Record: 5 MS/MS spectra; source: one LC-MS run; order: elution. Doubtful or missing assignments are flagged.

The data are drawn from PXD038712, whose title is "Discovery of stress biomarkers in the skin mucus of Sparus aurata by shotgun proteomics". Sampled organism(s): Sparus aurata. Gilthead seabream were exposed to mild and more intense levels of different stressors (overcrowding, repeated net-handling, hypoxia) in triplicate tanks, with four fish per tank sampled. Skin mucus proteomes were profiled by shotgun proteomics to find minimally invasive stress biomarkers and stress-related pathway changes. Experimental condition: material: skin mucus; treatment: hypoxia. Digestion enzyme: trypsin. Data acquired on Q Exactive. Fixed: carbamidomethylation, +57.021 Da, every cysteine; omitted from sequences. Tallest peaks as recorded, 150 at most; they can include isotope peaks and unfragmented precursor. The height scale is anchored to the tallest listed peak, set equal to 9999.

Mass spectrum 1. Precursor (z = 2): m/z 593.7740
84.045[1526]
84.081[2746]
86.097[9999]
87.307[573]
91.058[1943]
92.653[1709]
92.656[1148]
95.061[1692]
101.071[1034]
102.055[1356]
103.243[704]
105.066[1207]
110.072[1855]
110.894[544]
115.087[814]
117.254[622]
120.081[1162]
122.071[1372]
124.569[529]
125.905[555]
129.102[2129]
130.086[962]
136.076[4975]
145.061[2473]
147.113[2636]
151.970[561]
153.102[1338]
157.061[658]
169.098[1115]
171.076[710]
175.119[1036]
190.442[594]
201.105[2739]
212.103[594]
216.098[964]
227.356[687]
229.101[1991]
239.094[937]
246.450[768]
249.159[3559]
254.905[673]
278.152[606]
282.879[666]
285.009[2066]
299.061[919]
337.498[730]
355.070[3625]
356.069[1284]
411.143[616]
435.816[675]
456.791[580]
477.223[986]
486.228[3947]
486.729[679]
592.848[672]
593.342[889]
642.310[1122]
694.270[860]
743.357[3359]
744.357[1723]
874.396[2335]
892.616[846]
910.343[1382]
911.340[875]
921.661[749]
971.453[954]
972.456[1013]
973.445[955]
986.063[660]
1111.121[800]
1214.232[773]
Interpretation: SGAPMTSSSSFK (0.99)
Bond coverage: 6 of 11 | Source protein: Keratin 18b (LOC115584132, A0A671XAV3) | Stretches of unproven order: S1-G2, S7-F11
Labelled peaks:
486.228 → y9++
743.357 → y7+
84.081 → imm. K-NH3
147.113 → y1+
145.061 → b2+
874.396 → y8+
129.102 → y1-H2O+
744.357 → y7+ M+1
120.081 → imm. F
642.310 → y6+
972.456 → y9+ M+1
477.223 → y9-H2O++
216.098 → b3+
130.086 → y1-NH3+
971.453 → y9+
486.729 → y9++ M+1

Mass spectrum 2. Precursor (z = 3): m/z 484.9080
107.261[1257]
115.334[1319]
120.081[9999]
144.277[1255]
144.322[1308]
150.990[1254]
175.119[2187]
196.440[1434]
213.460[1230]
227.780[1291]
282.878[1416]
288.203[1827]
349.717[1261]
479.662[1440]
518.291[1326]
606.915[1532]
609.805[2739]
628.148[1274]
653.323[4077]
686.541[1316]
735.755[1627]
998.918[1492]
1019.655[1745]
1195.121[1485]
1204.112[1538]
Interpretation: FSGGSRDIDTELR (0.90)
Bond coverage: 5 of 12 | Source protein: AHNAK nucleoprotein (AHNAK, A0A671VWS5) | Stretches of unproven order: G3-D9, T10-E11
Labelled peaks:
120.081 → imm. F
653.323 → y12++
609.805 → y11++
175.119 → y1+
288.203 → y2+
518.291 → y4+

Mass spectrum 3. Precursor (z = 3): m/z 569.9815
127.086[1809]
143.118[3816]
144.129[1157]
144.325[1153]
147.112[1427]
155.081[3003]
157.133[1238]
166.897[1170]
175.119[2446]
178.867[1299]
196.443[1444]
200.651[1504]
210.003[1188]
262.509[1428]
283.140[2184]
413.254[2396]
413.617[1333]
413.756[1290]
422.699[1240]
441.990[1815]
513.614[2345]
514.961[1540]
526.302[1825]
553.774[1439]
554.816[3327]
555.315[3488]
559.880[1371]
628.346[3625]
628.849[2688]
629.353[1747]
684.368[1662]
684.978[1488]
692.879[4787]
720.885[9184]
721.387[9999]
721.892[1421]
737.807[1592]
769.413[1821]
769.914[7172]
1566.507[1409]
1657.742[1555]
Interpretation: AVPGQFGPEVRQPGLR (0.90)
Bond coverage: 7 of 15 | Source protein: Macrophage-capping protein (CAPG, A0A671VU84) | Stretches of unproven order: A1-V2, G4-Q5, P8-E9, V10-L15
Labelled peaks:
721.387 → y13++ M+1
720.885 → y13++
143.118 → a2+
628.346 → y11++
555.315 → y10++ M+1
554.816 → y10++
628.849 → y11++ M+1
175.119 → y1+
413.254 → y7++
283.140 → int(PGQ)
526.302 → y9++
769.413 → y14++
629.353 → y11++ M+2
721.892 → y13++ M+2
413.756 → y7++ M+1

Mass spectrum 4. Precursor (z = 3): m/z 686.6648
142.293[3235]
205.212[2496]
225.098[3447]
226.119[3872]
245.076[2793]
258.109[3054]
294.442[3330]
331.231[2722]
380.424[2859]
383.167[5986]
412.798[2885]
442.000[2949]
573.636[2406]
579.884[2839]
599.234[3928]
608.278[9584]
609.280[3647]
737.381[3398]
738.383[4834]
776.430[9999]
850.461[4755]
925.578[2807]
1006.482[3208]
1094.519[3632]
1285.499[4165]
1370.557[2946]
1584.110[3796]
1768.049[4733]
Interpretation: SHSAPQVQEDEIDQYLAK (0.90)
Bond coverage: 6 of 17 | Source protein: Nuclear protein localization protein 4 homolog (NPLOC4, A0A671XHQ0) | Stretches of unproven order: S1-H2, S3-A4, P5-Q6, V7-E11, D13-Y15, L16-K18
Labelled peaks:
608.278 → b6+
383.167 → b4+
850.461 → y7+
609.280 → b6+ M+1
225.098 → b2+
737.381 → y6+
331.231 → y3+

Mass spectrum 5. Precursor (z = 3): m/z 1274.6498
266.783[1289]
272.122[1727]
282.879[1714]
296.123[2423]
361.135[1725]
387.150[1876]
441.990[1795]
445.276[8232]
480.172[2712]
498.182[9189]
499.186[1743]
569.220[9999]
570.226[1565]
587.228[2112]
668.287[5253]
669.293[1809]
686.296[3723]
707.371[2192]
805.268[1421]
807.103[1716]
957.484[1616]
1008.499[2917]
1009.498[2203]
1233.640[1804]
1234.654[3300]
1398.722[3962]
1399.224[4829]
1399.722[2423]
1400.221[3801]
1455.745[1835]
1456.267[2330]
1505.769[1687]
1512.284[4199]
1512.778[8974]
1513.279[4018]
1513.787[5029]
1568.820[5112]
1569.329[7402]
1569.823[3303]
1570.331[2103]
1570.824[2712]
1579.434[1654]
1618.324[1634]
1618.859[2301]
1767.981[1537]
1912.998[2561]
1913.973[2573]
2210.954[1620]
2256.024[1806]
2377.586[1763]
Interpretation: EPSSDAVINICGILNNLVTSSSVAARDIAFFDGLQK (0.60)
Labelled peaks:
569.220 → b6-H2O+
498.182 → b5-H2O+
1512.778 → y28++ M+1
445.276 → y4+
1569.329 → y29++ M+1
668.287 → b7-H2O+
1568.820 → y29++
1513.787 → y28++ M+3
1399.224 → y26++ M+1
1512.284 → y28++
1513.279 → y28++ M+2
1398.722 → y26++
1400.221 → y26++ M+3
686.296 → b7+
1569.823 → y29++ M+2
1008.499 → b10-H2O+
1912.998 → y18+
296.123 → b3-H2O+
1399.722 → y26++ M+2
1009.498 → b10-H2O+ M+1
707.371 → y6+
587.228 → b6+
1570.331 → y29++ M+3
387.150 → int(PSSD)
669.293 → b7-H2O+ M+1
1233.640 → y23++
499.186 → b5-H2O+ M+1
272.122 → int(PSS)
361.135 → int(SSDA)
570.226 → b6-H2O+ M+1